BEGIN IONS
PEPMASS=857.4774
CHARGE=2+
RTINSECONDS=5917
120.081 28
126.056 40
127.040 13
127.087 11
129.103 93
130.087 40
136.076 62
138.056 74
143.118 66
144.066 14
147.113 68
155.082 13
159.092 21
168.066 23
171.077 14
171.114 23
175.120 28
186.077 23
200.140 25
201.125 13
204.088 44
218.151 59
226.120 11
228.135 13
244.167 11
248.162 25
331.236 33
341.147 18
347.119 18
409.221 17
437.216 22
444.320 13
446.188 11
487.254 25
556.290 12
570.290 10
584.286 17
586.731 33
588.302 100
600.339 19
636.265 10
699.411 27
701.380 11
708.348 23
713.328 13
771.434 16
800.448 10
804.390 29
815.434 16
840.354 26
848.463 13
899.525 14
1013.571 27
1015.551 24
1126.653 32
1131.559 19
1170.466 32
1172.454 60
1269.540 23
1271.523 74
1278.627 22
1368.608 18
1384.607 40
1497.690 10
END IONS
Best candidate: ATKGD[Methyl]LVTVNLPGGETK (confidence 0.50) / ATK[Methyl]GDLVTVNLPGGETK (confidence 0.40)
These differ only in where the modification sits.
Precursor neutral mass: 1712.940 Da
Assigned peaks (top candidate): y1 = 147.113; y2 = 248.162; y6 = 588.302; y7 = 701.380; y8 = 815.434; y10 = 1015.551; y15++ = 771.434; b5 = 487.254; b6 = 600.339; b7 = 699.411; b8 = 800.448; b9 = 899.525; b10 = 1013.571; b11 = 1126.653; y1-H2O = 129.103; y1-NH3 = 130.087; y6-H2O = 570.290; b2-H2O = 155.082; internal PGGE = 341.147

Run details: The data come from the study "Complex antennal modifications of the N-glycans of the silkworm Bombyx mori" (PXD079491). The material is from Bombyx mori. The protease used was trypsin. The instrument was Q Exactive HF, and the fragmentation method was HCD.